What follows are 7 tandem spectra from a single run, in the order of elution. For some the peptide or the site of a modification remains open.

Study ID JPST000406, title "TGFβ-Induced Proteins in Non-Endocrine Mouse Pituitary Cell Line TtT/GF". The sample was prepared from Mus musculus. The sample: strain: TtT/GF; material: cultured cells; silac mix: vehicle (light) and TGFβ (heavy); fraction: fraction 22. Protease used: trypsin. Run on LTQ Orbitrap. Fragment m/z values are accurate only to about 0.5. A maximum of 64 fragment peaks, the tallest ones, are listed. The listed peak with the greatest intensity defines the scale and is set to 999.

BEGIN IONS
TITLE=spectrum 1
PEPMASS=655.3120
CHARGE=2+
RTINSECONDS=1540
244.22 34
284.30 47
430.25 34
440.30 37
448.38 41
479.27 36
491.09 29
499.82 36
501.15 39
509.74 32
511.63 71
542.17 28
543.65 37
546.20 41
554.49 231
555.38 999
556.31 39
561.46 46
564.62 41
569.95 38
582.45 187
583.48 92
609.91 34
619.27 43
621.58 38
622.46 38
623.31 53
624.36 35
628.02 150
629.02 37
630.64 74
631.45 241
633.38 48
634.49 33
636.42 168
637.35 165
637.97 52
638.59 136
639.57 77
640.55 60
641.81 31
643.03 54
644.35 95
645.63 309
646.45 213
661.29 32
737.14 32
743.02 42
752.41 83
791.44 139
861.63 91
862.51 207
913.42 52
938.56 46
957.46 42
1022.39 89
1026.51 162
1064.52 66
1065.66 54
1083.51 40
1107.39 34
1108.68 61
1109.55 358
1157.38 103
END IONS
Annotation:
y2	284.30
y5	631.45
y6	791.44
y7	862.51
y8	1022.39
y9	1109.55
y9^2+	555.38
b8	913.42
b9	1026.51
b4-H2O	430.25
b6-H2O	661.29
Ranking: {"TVSC(cam)AC(cam)PHLMK(+6)": 0.99}

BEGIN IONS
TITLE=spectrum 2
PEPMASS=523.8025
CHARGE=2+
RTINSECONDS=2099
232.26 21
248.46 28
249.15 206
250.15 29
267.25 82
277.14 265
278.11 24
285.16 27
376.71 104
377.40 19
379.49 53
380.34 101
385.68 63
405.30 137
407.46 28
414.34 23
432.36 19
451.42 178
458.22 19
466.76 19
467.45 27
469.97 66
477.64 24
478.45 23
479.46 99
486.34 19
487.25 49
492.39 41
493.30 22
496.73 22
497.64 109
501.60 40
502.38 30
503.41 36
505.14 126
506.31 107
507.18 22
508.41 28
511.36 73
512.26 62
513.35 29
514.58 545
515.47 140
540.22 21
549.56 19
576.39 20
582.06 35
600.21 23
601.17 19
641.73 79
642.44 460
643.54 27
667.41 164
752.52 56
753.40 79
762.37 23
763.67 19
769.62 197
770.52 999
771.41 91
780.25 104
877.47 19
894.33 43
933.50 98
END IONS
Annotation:
y2	267.25
y3	380.34
y4	479.46
y5	642.44
y6	770.52
y7	933.50
y7^2+	467.45
b2	277.14
b3	405.30
b5	667.41
y6-NH3	753.40
b7-NH3	877.47
a2 or y2-H2O	249.15
prec-H2O^2+	514.58
y5 isotope	643.54
y6 isotope	771.41
Ranking: {"IYQYVINK(+6)": 0.99}

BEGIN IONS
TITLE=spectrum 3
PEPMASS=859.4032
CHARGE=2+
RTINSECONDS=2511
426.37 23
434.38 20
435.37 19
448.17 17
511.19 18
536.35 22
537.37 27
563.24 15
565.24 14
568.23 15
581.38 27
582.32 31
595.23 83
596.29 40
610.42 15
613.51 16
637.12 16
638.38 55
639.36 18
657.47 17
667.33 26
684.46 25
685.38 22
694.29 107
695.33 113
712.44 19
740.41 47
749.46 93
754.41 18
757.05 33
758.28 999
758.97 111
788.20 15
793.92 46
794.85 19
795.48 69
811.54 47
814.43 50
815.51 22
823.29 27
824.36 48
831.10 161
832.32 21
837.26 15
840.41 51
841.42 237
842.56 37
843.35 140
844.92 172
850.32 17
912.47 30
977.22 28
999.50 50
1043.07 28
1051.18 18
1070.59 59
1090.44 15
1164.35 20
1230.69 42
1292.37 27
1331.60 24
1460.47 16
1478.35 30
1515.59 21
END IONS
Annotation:
y3	426.37
y5	667.33
y7	811.54
y8	912.47
y9	999.50
y10	1070.59
y11	1230.69
y12	1331.60
y14^2+	758.28
y15^2+	793.92
y4-H2O	536.35
y4-NH3	537.37
y14-H2O^2+	749.46
Ranking: {"MAPSTC(cam)ASTGSLQWSK(+6)": 0.99}

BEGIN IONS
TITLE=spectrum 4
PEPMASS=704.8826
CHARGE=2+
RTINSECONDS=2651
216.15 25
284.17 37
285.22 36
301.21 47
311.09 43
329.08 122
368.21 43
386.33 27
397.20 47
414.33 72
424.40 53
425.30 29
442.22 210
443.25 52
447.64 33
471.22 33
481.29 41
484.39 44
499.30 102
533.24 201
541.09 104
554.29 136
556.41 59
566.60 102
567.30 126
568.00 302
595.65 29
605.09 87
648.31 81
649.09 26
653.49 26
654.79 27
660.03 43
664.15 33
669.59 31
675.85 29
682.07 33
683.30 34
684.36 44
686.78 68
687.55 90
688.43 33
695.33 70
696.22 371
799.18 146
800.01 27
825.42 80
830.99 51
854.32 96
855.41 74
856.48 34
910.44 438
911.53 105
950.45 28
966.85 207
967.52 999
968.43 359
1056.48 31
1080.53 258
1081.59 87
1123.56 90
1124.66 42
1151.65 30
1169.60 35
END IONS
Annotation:
y5	554.29
y6	653.49
y8	910.44
y9	967.52
y9^2+	484.39
y10	1080.53
y10^2+	541.09
y12^2+	605.09
y13^2+	648.31
b4	329.08
b5	442.22
b6	499.30
b9	855.41
b12	1169.60
y9-NH3	950.45
y11-H2O^2+	567.30
b4-H2O	311.09
b6-H2O	481.29
a4	301.21
a5	414.33
a6	471.22
prec-H2O^2+	696.22
b5 isotope	443.25
b9 isotope	856.48
y8 isotope	911.53
y9 isotope	968.43
y10 isotope	1081.59
Ranking: {"ISGAIGPC(cam)VSLNSK(+6)": 0.99}

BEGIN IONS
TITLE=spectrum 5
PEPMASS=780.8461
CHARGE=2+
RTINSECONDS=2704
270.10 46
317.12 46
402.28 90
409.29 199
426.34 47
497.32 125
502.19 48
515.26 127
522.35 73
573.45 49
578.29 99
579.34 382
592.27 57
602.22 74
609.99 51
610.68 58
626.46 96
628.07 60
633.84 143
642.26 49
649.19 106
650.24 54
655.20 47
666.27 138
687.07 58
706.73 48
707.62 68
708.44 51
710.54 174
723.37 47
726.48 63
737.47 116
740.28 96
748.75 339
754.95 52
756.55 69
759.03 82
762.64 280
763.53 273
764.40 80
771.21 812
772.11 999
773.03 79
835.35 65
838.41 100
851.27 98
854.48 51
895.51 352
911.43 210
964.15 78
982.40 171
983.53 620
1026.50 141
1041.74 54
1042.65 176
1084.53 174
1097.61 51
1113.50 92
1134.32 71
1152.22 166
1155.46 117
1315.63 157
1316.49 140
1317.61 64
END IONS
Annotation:
y3	409.29
y4	522.35
y5	579.34
y6	710.54
y8	838.41
y9	895.51
y10	1042.65
y11	1113.50
y13^2+	687.07
b3	317.12
b6	666.27
b7	723.37
b9	851.27
b10	982.40
b5-NH3	502.19
b6-NH3	649.19
prec-H2O^2+	772.11
b6-NH3 isotope	650.24
Ranking: {"MGQMAM(ox)GGAMGINNR(+6)": 0.60, "MGQM(ox)AMGGAMGINNR(+6)": 0.30}
The doubt is over which residue is modified.

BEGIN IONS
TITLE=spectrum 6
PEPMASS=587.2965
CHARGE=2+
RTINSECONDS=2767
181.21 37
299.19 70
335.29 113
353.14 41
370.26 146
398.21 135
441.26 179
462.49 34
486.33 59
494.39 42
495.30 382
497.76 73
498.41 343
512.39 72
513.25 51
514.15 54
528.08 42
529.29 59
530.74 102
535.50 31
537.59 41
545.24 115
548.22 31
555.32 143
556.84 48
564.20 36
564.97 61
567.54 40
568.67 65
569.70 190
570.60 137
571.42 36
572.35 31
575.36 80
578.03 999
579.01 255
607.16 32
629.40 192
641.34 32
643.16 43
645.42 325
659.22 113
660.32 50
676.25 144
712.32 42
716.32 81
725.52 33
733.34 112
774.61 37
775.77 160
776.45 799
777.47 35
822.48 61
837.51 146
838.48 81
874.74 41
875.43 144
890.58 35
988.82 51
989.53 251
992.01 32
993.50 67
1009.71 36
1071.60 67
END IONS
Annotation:
y1	181.21
y3	441.26
y4	498.41
y5	645.42
y6	776.45
y7	875.43
y8	989.53
y8^2+	495.30
y9^2+	530.74
b3	299.19
b4	398.21
b5	529.29
b6	676.25
b7	733.34
b9	993.50
b6-NH3	659.22
b7-NH3	716.32
a4	370.26
prec-H2O^2+	578.03
b6-NH3 isotope	660.32
y6 isotope	777.47
Ranking: {"LANVMM(ox)GPYR(+6)": 0.50, "LANVM(ox)MGPYR(+6)": 0.45}
The doubt is over which residue is modified.

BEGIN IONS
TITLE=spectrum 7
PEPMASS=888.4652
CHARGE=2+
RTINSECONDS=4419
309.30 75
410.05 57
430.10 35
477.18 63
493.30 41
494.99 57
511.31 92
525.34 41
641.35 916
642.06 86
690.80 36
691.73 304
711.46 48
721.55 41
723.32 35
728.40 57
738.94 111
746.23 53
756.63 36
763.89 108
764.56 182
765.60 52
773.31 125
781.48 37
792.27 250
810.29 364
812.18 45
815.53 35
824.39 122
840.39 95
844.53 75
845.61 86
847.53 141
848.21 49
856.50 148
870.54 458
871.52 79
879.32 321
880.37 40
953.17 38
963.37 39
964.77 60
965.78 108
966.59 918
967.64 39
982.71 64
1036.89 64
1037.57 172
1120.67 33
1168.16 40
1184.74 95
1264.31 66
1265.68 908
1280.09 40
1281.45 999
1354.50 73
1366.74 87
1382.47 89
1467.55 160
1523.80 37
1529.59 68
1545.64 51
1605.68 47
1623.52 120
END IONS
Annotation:
y3	309.30
y7	812.18
y9	966.59
y10	1037.57
y11	1184.74
y12	1281.45
y12^2+	641.35
y13	1382.47
y13^2+	691.73
y14	1545.64
y14^2+	773.31
b4	494.99
b6	738.94
b7	810.29
b12	1354.50
b13	1467.55
b15	1623.52
y14-H2O^2+	764.56
b4-H2O	477.18
b7-H2O	792.27
b15-H2O	1605.68
prec-H2O^2+	879.32
y9 isotope	967.64
Ranking: {"VMYTPM(ox)APGNYLIGVK(+6)": 0.98}